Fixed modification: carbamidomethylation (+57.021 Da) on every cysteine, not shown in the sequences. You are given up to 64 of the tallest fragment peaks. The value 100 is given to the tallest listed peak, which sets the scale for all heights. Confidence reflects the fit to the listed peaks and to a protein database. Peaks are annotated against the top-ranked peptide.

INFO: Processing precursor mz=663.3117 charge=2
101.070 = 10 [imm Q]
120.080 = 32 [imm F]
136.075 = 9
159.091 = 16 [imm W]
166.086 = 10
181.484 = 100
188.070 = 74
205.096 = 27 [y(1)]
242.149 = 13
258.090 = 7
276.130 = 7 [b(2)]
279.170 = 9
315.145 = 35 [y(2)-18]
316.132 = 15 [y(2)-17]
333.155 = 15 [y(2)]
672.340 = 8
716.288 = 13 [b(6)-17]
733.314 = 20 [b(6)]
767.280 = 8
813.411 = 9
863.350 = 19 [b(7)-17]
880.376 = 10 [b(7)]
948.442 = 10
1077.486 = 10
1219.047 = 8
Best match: FQDNLDFIQW
Certainty: 99%
Not ruled out: none
Cleavages seen: 5 of 9
From protein: Microtubule-associated protein RP/EB family member 2 (MAPRE2, Q15555)
Species: Homo sapiens
Cleavage: one end was not made by the enzyme
Residues whose order the peaks leave open: F1-Q2, D3-D6

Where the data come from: The sample originates from Homo sapiens. Proteolysis: trypsin. Measurements were performed with Orbitrap Eclipse as the instrument.